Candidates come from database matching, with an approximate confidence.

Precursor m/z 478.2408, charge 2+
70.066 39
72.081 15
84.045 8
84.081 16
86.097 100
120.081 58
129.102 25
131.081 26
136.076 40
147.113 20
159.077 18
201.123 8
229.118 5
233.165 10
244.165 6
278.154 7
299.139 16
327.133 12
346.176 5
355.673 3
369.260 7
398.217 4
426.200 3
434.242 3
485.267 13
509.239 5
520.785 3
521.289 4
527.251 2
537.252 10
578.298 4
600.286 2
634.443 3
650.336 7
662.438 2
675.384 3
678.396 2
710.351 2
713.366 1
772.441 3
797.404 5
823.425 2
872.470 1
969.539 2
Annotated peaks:
- y(1), 147.113
- y(2), 278.154
- y(4), 434.242
- y(5), 537.252
- y(6), 650.336
- y(7), 797.404
- b(2), 159.077
- y(1)-H2O, 129.102
- a(2), 131.081
- imm(V), 72.081
- imm(K-NH3), 84.081
- imm(L/I), 86.097
- imm(F), 120.081
Candidate: SAFLCGVMK
Estimated confidence: almost certain
Formula: C42H70N10O11S2 | Intensity explained: 59% | Backbone bonds with an ion: 6 of 8 | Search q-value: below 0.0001
Likely also present: YYVTIIDAPGHRDFIK, charge 4, m/z 477.76; its peaks: b(2) 327.133, b(3) 426.200, b(4) 527.251, y(5) 678.396, y(7) 872.470

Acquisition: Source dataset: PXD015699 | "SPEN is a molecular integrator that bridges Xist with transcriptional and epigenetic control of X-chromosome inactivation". The sample comes from Mus musculus. Conditions of this sample: material: nuclear extract; extract: GFP-trap immunoprecipitate. Peptides were produced with trypsin as the protease. Acquisition details: instrument Q Exactive HF-X, fragmentation HCD.